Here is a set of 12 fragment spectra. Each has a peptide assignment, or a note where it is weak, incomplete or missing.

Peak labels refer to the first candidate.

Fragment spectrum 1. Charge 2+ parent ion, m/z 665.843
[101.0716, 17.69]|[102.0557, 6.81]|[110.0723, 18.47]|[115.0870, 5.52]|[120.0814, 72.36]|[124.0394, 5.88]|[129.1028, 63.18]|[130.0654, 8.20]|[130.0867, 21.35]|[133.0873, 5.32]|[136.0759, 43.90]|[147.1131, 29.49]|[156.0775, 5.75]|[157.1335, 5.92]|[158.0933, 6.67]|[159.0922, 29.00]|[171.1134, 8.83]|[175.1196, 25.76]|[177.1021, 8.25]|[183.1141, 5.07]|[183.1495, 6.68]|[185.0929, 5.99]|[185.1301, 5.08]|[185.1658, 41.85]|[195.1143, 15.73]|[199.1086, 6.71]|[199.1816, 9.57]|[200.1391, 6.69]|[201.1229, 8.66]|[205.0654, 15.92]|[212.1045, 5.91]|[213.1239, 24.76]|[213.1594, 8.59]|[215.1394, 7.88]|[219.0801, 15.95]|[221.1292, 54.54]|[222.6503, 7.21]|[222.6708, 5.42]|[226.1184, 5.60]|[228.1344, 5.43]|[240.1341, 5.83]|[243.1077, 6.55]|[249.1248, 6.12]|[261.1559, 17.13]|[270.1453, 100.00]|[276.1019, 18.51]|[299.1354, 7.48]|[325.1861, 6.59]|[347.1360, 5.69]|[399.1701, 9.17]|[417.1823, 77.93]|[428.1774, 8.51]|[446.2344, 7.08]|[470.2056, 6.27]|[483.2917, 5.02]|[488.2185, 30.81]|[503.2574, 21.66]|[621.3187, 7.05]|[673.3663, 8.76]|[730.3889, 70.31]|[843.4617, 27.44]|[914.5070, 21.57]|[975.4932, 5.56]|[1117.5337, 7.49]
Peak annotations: [(147.1131, "y1"), (261.1559, "y2"), (446.2344, "y4"), (503.2574, "y5"), (673.3663, "y7"), (730.3889, "y8"), (843.4617, "y9"), (914.5070, "y10"), (213.1239, "b2"), (270.1453, "b3"), (417.1823, "b4"), (488.2185, "b5"), (129.1028, "y1-H2O"), (130.0867, "y1-NH3"), (195.1143, "b2-H2O"), (399.1701, "b4-H2O"), (470.2056, "b5-H2O"), (185.1301, "a2"), (171.1134, "internal LG"), (205.0654, "internal GM(+15.99)"), (219.0801, "internal M(+15.99)A"), (228.1344, "internal LGG"), (243.1077, "internal QN"), (276.1019, "internal AGM(+15.99)"), (347.1360, "internal AGM(+15.99)A"), (101.0716, "Q immonium")]
Putative peptide: (+27.99)-LAGM(+15.99)ALGGLGGQNK
Assignment confidence: high
Modified residues: formylation on the N-terminus and oxidation on M4 | Intensity explained: 57%

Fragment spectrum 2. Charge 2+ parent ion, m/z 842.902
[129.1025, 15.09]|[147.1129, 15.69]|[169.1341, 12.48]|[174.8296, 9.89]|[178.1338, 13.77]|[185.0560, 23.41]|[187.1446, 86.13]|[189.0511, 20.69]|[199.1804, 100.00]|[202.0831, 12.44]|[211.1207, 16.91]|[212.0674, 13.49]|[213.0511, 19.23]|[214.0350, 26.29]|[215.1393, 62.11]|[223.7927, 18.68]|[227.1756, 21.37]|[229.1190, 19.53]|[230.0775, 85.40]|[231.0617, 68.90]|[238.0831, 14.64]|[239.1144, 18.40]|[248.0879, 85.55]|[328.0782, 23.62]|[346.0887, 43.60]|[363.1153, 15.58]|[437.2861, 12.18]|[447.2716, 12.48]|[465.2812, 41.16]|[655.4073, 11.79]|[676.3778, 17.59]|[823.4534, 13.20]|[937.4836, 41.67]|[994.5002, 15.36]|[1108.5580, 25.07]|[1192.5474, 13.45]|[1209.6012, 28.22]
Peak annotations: [(248.0879, "y2"), (363.1153, "y3"), (227.1756, "b2"), (465.2812, "b4"), (676.3778, "b6"), (823.4534, "b7"), (937.4836, "b8"), (994.5002, "b9"), (1108.5580, "b10"), (1209.6012, "b11"), (230.0775, "y2-H2O"), (231.0617, "y2-NH3"), (346.0887, "y3-NH3"), (447.2716, "b4-H2O"), (199.1804, "a2"), (437.2861, "a4"), (187.1446, "internal IT-CO"), (211.1207, "internal TH-CO"), (215.1393, "internal IT"), (229.1190, "internal LD"), (239.1144, "internal TH")]
Putative peptide: IITHPNFNGNTLDND
Assignment confidence: very high
Modified residues: none | Intensity explained: 76%

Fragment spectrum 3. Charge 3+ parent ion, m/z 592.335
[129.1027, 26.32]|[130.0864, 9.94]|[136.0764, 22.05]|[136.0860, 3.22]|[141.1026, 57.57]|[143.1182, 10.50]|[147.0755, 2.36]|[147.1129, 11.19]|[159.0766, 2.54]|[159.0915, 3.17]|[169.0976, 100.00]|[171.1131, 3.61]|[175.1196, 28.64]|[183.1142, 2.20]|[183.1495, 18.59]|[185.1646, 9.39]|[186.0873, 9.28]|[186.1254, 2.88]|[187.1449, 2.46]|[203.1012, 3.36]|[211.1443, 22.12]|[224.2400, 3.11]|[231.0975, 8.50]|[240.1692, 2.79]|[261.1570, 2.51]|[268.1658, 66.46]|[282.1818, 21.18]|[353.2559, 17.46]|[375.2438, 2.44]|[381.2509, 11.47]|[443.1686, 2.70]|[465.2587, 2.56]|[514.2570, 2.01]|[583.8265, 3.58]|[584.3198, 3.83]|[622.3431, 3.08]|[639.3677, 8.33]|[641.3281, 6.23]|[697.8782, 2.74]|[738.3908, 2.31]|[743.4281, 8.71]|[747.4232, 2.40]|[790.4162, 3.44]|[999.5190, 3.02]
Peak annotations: [(175.1196, "y1"), (639.3677, "y5"), (583.8265, "y10²⁺"), (641.3281, "y11²⁺"), (697.8782, "y12²⁺"), (747.4232, "y13²⁺"), (211.1443, "b2"), (282.1818, "b3"), (381.2509, "b4"), (622.3431, "y5-NH3"), (183.1495, "a2"), (353.2559, "a4"), (268.1658, "internal PAV"), (465.2587, "internal PPNR")]
Putative peptide: IPAVIN(+0.98)GLDNKPPNRR
Assignment confidence: moderate
Alternatives: IPAVINGLDN(+0.98)KPPNRR [very low]
The doubt is over which residue is modified.

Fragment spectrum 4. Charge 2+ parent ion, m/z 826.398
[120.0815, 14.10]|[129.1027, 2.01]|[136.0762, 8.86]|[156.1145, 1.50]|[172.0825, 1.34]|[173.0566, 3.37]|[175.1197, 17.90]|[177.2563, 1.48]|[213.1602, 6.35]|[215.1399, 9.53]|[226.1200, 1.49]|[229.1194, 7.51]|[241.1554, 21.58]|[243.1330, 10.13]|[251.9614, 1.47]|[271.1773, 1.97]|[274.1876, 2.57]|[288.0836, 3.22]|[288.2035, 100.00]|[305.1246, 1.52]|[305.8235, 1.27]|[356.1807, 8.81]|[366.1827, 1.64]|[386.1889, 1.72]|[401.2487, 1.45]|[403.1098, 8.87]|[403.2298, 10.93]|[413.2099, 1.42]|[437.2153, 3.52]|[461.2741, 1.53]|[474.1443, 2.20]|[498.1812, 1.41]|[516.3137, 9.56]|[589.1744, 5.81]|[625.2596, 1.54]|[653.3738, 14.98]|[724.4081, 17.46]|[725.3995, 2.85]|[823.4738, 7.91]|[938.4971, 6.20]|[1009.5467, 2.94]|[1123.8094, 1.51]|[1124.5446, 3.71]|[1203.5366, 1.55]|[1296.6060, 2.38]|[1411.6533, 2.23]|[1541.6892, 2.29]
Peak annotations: [(175.1197, "y1"), (288.2035, "y2"), (403.2298, "y3"), (516.3137, "y4"), (653.3738, "y5"), (724.4081, "y6"), (823.4738, "y7"), (938.4971, "y8"), (1009.5467, "y9"), (1296.6060, "y12"), (1411.6533, "y13"), (241.1554, "b2"), (356.1807, "b3"), (413.2099, "b4"), (271.1773, "y2-NH3"), (213.1602, "a2"), (173.0566, "internal DG"), (229.1194, "internal ID"), (288.0836, "internal DGD"), (403.1098, "internal DGDD"), (437.2153, "internal AHID")]
Putative peptide: (+27.99)-VIDGDDADVAHIDIR
Assignment confidence: high
Modified residues: formylation on the N-terminus | Intensity explained: 75%

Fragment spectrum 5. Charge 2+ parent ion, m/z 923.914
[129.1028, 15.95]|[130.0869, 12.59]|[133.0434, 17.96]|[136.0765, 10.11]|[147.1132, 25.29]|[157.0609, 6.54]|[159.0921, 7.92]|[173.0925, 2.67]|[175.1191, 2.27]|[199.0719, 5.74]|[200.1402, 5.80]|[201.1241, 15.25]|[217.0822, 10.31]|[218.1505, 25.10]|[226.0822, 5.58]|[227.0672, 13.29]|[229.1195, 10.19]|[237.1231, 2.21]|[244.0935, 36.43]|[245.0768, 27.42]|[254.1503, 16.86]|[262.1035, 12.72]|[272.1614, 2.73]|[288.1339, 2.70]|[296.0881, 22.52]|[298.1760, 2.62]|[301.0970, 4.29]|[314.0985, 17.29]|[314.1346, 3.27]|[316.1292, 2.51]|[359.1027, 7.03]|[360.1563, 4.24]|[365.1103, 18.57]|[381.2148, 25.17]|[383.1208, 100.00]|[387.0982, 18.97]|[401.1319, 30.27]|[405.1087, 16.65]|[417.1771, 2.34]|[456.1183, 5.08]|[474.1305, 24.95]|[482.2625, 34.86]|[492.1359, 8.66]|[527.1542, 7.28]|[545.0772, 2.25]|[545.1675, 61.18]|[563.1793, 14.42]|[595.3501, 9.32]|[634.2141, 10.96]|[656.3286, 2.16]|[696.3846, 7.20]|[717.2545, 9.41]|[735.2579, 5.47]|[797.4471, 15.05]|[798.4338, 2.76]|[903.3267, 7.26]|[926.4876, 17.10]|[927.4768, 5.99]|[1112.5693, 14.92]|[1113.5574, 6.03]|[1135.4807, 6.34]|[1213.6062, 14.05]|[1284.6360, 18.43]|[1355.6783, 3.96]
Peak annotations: [(147.1132, "y1"), (218.1505, "y2"), (381.2148, "y3"), (482.2625, "y4"), (595.3501, "y5"), (696.3846, "y6"), (797.4471, "y7"), (926.4876, "y8"), (1112.5693, "y9"), (1213.6062, "y10"), (1284.6360, "y11"), (1355.6783, "y12"), (245.0768, "b2"), (405.1087, "b3"), (492.1359, "b4"), (563.1793, "b5"), (634.2141, "b6"), (735.2579, "b7"), (129.1028, "y1-H2O"), (130.0869, "y1-NH3"), (200.1402, "y2-H2O"), (201.1241, "y2-NH3"), (227.0672, "b2-H2O"), (387.0982, "b3-H2O"), (474.1305, "b4-H2O"), (545.1675, "b5-H2O"), (717.2545, "b7-H2O"), (903.3267, "b8-H2O"), (217.0822, "a2"), (173.0925, "internal AT"), (288.1339, "internal TW"), (316.1292, "internal WE"), (417.1771, "internal TWE"), (133.0434, "C(cam) immonium"), (136.0765, "Y immonium"), (159.0921, "W immonium")]
Putative peptide: (+27.99)-DTC(+57.02)SAATWETTLTYAK
Assignment confidence: high
Modified residues: formylation on the N-terminus and carbamidomethylation on C3 | Intensity explained: 61%

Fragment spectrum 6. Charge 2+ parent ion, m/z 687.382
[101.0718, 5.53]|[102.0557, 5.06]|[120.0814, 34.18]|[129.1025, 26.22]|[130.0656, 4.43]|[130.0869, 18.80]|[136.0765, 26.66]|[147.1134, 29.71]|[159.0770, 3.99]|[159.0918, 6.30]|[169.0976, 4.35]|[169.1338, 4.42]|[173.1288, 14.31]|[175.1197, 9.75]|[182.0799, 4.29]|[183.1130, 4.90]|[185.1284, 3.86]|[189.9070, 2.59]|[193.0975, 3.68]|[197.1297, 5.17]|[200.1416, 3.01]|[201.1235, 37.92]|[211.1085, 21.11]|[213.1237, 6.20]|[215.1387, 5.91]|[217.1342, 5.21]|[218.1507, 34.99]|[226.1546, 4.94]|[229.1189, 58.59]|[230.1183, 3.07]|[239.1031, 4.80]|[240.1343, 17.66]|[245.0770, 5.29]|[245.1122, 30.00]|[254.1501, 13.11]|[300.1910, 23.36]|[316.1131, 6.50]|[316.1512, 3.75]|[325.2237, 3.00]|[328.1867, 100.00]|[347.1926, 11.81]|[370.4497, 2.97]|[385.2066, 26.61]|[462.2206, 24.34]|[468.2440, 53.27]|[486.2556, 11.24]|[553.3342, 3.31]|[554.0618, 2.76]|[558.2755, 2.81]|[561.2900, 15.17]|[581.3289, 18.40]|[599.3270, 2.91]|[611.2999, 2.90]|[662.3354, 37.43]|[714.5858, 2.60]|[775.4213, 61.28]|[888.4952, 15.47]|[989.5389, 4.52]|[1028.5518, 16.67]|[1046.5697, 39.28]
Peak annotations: [(147.1134, "y1"), (218.1507, "y2"), (347.1926, "y3"), (462.2206, "y4"), (561.2900, "y5"), (662.3354, "y6"), (775.4213, "y7"), (888.4952, "y8"), (989.5389, "y9"), (1046.5697, "y10"), (229.1189, "b2"), (328.1867, "b3"), (385.2066, "b4"), (486.2556, "b5"), (129.1025, "y1-H2O"), (130.0869, "y1-NH3"), (1028.5518, "y10-H2O"), (211.1085, "b2-H2O"), (468.2440, "b5-H2O"), (581.3289, "b6-H2O"), (201.1235, "a2"), (300.1910, "a3"), (159.0770, "internal GT"), (197.1297, "internal TI-H2O"), (215.1387, "internal TI"), (245.0770, "internal DE"), (316.1131, "internal DEA"), (316.1512, "internal TVD"), (102.0557, "E immonium")]
Putative peptide: (+27.99)-SLVGTILTVDEAK
Assignment confidence: high
Modified residues: formylation on the N-terminus | Intensity explained: 75%

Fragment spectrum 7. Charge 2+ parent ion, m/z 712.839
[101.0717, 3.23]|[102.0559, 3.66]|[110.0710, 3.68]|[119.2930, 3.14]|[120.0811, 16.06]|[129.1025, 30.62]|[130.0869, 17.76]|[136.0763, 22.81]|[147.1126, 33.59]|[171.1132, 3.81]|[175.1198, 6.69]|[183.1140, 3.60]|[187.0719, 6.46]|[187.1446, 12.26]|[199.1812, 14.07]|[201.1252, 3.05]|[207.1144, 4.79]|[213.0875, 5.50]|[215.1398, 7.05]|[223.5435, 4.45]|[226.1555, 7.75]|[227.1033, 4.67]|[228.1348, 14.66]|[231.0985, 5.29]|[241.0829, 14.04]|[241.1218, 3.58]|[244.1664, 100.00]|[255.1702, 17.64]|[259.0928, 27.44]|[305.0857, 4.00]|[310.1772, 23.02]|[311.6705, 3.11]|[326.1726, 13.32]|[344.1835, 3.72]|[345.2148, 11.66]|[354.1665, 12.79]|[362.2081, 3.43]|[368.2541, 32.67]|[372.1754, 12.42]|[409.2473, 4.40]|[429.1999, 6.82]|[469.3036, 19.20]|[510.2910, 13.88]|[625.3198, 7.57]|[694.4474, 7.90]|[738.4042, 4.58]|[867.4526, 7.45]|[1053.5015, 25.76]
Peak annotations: [(147.1126, "y1"), (310.1772, "y2"), (409.2473, "y3"), (510.2910, "y4"), (625.3198, "y5"), (738.4042, "y6"), (867.4526, "y7"), (1053.5015, "y9"), (259.0928, "b2"), (372.1754, "b3"), (429.1999, "b4"), (129.1025, "y1-H2O"), (130.0869, "y1-NH3"), (241.0829, "b2-H2O"), (354.1665, "b3-H2O"), (231.0985, "a2"), (344.1835, "a3"), (102.0559, "E immonium"), (136.0763, "Y immonium")]
Putative peptide: (+27.99)-ETIGEEIDTVYK
Assignment confidence: high
Modified residues: formylation on the N-terminus | Intensity explained: 45%

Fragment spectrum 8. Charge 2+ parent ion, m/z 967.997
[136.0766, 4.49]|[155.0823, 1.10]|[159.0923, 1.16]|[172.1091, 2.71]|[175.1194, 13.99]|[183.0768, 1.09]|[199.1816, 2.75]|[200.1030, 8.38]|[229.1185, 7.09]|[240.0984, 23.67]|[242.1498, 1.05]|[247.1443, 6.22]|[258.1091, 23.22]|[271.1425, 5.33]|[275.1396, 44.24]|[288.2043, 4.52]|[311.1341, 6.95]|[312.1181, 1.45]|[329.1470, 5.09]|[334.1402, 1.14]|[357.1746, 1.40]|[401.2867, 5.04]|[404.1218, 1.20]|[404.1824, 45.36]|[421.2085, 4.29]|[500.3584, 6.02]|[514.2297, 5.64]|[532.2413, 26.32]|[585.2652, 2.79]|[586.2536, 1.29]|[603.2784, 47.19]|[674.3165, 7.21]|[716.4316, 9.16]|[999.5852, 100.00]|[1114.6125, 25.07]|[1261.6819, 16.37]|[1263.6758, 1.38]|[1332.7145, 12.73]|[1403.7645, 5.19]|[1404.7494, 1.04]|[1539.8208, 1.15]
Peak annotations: [(175.1194, "y1"), (288.2043, "y2"), (401.2867, "y3"), (500.3584, "y4"), (716.4316, "y6"), (999.5852, "y9"), (1114.6125, "y10"), (1261.6819, "y11"), (1332.7145, "y12"), (1403.7645, "y13"), (275.1396, "b2"), (404.1824, "b3"), (532.2413, "b4"), (603.2784, "b5"), (674.3165, "b6"), (514.2297, "b4-H2O"), (585.2652, "b5-H2O"), (586.2536, "b5-NH3"), (247.1443, "a2"), (172.1091, "internal QA-CO"), (200.1030, "internal QA"), (229.1185, "internal VE"), (240.0984, "internal EQ-H2O"), (258.1091, "internal EQ"), (271.1425, "internal QAA"), (311.1341, "internal EQA-H2O"), (329.1470, "internal EQA"), (334.1402, "internal AFD"), (357.1746, "internal VEQ")]
Putative peptide: (+27.99)-FVEQAAFDPSVSEVLLR
Assignment confidence: high
Modified residues: formylation on the N-terminus | Intensity explained: 95%

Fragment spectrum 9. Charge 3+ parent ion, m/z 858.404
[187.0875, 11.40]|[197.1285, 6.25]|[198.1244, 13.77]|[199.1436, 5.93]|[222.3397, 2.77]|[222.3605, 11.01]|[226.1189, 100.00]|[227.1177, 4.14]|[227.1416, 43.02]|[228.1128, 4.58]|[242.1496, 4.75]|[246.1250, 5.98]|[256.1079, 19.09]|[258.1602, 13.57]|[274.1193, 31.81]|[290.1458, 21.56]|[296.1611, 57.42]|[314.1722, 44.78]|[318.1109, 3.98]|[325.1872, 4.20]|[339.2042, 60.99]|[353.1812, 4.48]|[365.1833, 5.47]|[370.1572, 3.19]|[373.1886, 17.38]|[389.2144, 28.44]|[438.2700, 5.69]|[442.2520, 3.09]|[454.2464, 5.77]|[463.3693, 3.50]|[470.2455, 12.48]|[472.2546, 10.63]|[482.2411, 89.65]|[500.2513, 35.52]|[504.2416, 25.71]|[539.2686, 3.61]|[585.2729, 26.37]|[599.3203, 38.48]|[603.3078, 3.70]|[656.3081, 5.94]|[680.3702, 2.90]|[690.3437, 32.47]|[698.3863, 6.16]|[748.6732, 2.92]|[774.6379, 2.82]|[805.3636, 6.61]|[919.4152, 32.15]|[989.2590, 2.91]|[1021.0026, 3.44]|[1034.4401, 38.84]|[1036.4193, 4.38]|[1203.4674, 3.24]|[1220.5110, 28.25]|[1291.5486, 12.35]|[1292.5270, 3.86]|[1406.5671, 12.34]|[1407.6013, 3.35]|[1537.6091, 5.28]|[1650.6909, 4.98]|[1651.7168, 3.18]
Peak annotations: [(290.1458, "y2"), (389.2144, "y3"), (504.2416, "y4"), (603.3078, "y5"), (690.3437, "y6"), (805.3636, "y7"), (919.4152, "y8"), (1034.4401, "y9"), (1220.5110, "y10"), (1291.5486, "y11"), (1406.5671, "y12"), (1537.6091, "y13"), (1650.6909, "y14"), (227.1416, "b2"), (314.1722, "b3"), (500.2513, "b4"), (599.3203, "b5"), (698.3863, "b6"), (1203.4674, "y10-NH3"), (296.1611, "b3-H2O"), (482.2411, "b4-H2O"), (680.3702, "b6-H2O"), (199.1436, "a2"), (472.2546, "a4"), (197.1285, "internal VP"), (198.1244, "internal PQ-CO"), (226.1189, "internal PQ"), (242.1496, "internal QL"), (246.1250, "internal SW-CO"), (256.1079, "internal SW-H2O"), (274.1193, "internal SW"), (318.1109, "internal MDA"), (325.1872, "internal VPQ"), (339.2042, "internal PQL"), (373.1886, "internal VSW"), (438.2700, "internal VPQL"), (470.2455, "internal PQLM"), (585.2729, "internal PQLMD"), (656.3081, "internal PQLMDA")]
Putative peptide: (+27.99)-VVSWVVPQLMDAWDNDSVDVDR
Assignment confidence: high
Modified residues: formylation on the N-terminus | Intensity explained: 90%

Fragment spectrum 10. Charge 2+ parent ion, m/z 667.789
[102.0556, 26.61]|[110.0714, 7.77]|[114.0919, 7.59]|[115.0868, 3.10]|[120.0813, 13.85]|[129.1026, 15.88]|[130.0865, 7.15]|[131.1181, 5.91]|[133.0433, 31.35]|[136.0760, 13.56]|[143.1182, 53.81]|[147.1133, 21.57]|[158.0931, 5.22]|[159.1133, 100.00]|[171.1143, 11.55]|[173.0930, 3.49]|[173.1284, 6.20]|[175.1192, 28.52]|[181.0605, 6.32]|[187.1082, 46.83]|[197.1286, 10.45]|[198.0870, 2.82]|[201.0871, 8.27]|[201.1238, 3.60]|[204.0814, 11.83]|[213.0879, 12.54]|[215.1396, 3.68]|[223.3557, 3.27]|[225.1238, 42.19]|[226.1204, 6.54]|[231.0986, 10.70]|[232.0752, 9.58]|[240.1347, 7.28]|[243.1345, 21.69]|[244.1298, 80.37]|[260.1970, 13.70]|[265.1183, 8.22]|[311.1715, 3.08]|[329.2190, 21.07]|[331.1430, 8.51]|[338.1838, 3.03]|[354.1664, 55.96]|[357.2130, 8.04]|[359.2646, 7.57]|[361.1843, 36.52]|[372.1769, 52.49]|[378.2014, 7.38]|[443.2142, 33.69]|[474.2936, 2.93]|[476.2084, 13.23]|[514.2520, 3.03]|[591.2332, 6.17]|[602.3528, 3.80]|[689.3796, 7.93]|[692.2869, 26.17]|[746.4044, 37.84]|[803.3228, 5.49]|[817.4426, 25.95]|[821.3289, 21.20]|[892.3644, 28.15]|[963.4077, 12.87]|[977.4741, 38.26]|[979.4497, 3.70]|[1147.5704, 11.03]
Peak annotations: [(175.1192, "y1"), (361.1843, "y3"), (476.2084, "y4"), (591.2332, "y5"), (692.2869, "y6"), (821.3289, "y7"), (892.3644, "y8"), (963.4077, "y9"), (243.1345, "b2"), (372.1769, "b3"), (443.2142, "b4"), (514.2520, "b5"), (158.0931, "y1-NH3"), (803.3228, "y7-H2O"), (225.1238, "b2-H2O"), (354.1664, "b3-H2O"), (114.0919, "a1"), (215.1396, "a2"), (102.0556, "E immonium")]
Putative peptide: (+27.99)-LTEAAETDDGER
Assignment confidence: high
Modified residues: formylation on the N-terminus | Intensity explained: 37%

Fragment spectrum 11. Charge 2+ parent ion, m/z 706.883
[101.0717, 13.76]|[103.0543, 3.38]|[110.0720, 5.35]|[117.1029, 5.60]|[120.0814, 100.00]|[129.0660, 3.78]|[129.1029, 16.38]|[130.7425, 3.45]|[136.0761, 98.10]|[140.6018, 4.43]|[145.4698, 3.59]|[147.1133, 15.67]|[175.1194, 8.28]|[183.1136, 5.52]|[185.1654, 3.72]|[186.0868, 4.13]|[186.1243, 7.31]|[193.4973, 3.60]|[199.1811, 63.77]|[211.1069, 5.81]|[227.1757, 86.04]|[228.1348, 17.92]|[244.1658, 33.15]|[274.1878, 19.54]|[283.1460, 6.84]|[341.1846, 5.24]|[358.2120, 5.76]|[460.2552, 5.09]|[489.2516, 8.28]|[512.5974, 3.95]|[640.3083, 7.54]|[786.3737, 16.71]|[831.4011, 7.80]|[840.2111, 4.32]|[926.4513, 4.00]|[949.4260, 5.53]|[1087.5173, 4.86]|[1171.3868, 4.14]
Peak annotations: [(147.1133, "y1"), (244.1658, "y2"), (358.2120, "y3"), (489.2516, "y4"), (831.4011, "y7"), (1087.5173, "y9"), (227.1757, "b2"), (129.1029, "y1-H2O"), (341.1846, "y3-NH3"), (199.1811, "a2"), (101.0717, "Q immonium")]
Putative peptide: ILVQQNEVMNPK
Assignment confidence: very high
Modified residues: none | Intensity explained: 42%

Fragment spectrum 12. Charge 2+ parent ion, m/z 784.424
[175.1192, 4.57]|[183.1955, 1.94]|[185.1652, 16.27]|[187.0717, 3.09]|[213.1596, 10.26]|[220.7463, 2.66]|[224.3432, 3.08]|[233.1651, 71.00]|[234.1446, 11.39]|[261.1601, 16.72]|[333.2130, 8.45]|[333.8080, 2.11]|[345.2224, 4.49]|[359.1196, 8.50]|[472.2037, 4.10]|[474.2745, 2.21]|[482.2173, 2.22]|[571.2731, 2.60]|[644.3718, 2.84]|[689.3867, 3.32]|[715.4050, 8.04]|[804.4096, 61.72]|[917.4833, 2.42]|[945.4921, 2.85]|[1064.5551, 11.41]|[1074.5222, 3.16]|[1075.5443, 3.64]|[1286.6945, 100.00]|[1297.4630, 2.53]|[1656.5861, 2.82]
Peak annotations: [(234.1446, "y2"), (333.2130, "y3"), (689.3867, "y6"), (804.4096, "y7"), (917.4833, "y8"), (1064.5551, "y9"), (359.1196, "internal DEN"), (472.2037, "internal LDEN")]
Putative peptide: VFQ(+0.98)KFLDENLVSK
Assignment confidence: moderate
Alternatives: VFQKFLDENLVSK isolated at M+1 [very low]
Deamidation and a 13C precursor both add about 1 Da.

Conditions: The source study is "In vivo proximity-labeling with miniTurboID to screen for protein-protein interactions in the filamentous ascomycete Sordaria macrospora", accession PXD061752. Sample source (organism): Sordaria macrospora. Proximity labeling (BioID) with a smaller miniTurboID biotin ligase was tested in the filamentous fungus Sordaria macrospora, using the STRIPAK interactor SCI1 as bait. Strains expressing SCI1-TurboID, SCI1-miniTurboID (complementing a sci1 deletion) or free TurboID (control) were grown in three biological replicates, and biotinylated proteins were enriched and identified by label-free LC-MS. Cleaved with trypsin. The instrument in this experiment was Q Exactive HF. Charge deconvolution was applied to those fragments whose charge was readable.